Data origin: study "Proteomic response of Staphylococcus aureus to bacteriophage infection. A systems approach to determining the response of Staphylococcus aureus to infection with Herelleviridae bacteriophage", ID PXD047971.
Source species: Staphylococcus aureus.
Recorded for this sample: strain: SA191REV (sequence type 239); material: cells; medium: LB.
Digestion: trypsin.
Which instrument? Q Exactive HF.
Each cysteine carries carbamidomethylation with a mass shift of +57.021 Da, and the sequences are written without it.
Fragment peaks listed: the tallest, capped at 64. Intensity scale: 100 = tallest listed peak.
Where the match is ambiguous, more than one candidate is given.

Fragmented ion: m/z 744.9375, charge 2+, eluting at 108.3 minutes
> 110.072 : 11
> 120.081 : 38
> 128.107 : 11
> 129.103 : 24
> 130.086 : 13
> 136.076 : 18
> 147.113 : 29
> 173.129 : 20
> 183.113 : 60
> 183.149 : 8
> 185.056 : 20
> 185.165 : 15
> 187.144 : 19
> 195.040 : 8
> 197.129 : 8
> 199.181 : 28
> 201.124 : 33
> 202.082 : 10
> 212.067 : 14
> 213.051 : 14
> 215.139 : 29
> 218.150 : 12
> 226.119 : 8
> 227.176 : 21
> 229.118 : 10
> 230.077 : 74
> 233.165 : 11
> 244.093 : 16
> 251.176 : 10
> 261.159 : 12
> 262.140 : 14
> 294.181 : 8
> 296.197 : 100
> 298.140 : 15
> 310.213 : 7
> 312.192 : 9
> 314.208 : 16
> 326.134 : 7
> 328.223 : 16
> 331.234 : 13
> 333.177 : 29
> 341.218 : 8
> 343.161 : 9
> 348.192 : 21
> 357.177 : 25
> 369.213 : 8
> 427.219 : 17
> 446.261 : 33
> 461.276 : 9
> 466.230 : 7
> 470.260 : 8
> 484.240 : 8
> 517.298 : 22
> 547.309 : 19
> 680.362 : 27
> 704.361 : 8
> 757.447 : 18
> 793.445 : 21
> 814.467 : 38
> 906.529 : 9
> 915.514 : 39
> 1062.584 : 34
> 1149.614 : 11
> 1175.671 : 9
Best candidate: VTLLFTGPLTDLAK
Est. probability: 99%
Lower-ranked matches: none in contention
Mods: none
Formula: C70H117N15O20
Bond coverage: 11 of 13
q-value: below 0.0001
Observed mass: 1487.860 Da
Stretches of unproven order: V1-T2, P8-L9
Explained peaks: 120.081 imm F, 129.103 y1-18, 130.086 y1-17, 147.113 y1, 173.129 a2, 183.113 b2-18, 187.144 TL-28 internal, 197.129 TL-18 internal, 199.181 LL-28 internal, 201.124 b2, 215.139 TL internal, 218.150 y2, 227.176 LL internal, 229.118 DL internal, 233.165 LF-28 internal, 261.159 LF internal, 294.181 PLT-18 internal, 296.197 b3-18, 310.213 TLL-18 internal, 312.192 PLT internal, 314.208 b3, 328.223 TLL internal, 331.234 y3, 369.213 TGPL internal, 427.219 PLTD internal, 446.261 y4, 547.309 y5, 757.447 y7, 814.467 y8, 915.514 y9, 1062.584 y10, 1175.671 y11